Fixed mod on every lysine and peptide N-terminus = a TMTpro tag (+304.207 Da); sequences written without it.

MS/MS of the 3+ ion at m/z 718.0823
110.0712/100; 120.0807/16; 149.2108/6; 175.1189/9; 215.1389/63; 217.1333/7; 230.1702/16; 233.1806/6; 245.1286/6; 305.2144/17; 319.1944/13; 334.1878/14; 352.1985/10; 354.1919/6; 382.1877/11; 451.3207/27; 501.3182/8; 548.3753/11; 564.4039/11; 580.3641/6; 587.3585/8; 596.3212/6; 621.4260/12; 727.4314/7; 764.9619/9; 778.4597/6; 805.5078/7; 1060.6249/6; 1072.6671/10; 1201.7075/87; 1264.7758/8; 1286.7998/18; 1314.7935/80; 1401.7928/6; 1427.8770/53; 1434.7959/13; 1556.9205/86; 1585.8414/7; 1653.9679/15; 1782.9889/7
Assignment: KTYAEILEPFHPV (confidence 99%)
Modifications: only the fixed ones; Chemical formula: C90[13C]14H160N18[15N]4O26; Bond coverage: 9 of 12; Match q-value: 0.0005; Species: Mus musculus; Neutral mass: 2151.225 Da
Marked peaks: 215.1389 = y2 +PV | 352.1985 = y3 +H | 596.3212 = y5 +PF | 501.3182 = b3(2+) +KTY | 1072.6671 = b4 +A | 1201.7075 = b5 +E | 1314.7935 = b6 +I | 1427.8770 = b7 +L | 1556.9205 = b8 +E | 1653.9679 = b9 +P | 334.1878 = y3-H2O | 1286.7998 = a6 | 217.1333 = internal PF-CO | 245.1286 = internal PF | 382.1877 = internal PFH | 110.0712 = Imm-H | 120.0807 = Imm-F | 305.2144 = intact tag

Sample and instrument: Sample origin: Mus musculus. The sample: strain: C57BL/6J; genotype: wild type; mixed in run: ages 6, 15, 24 and 30 months. Proteins were proteolysed with trypsin. Acquisition instrument: Orbitrap Fusion Lumos.